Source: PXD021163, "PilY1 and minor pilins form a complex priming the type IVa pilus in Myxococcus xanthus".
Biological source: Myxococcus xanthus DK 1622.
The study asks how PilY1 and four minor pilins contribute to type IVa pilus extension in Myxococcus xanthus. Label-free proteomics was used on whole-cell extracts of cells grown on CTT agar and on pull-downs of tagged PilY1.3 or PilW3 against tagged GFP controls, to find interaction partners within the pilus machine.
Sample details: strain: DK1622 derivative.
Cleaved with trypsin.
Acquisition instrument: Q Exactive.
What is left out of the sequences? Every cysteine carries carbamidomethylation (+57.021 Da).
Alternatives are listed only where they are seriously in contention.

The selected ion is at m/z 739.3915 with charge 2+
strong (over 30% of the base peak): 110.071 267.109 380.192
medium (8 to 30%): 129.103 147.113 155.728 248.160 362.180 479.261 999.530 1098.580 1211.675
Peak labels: 147.113 (y1), 248.160 (y2), 999.530 (y10), 1098.580 (y11), 1211.675 (y12), 267.109 (b2), 380.192 (b3), 479.261 (b4), 129.103 (y1-H2O), 362.180 (b3-H2O), 110.071 (immonium H)
Top candidate: HELVAHSSAINATK [probable, 90%]
Modified residues: none; Elemental formula: C63H104N20O21; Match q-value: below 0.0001